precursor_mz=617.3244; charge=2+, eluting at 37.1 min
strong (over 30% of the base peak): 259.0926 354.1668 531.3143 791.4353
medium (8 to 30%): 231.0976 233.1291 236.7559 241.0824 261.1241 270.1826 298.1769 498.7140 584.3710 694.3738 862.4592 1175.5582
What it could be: {"EELAPYPK(+72.02)SK": 0.85}
Precursor error: +4.4 ppm; Intensity explained: 88%; Bond coverage: 5 of 9; Taxon: Homo sapiens; Order not shown by the fragments: P7-K10
Peak identities:
531.31	y4
694.37	y5 +Y
791.44	y6 +P
862.46	y7 +A
259.09	b2 +EE
241.08	b2-H2O
354.17	b3-H2O
231.10	a2
233.13	int(PY-CO)
261.12	int(PY)
270.18	int(PK(+72.02)-CO)
298.18	int(PK(+72.02))

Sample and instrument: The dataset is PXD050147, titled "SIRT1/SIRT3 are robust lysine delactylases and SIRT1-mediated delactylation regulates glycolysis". In terms of species, the sample is from Homo sapiens. The sample: strain: HepG2; material: cells; health: hepatoblastoma; genotype: wild type; extract: lysine lactylation peptide enrichment (pan anti-Kla). Protease: trypsin. Instrument used: Q Exactive HF. Fragmentation used: HCD.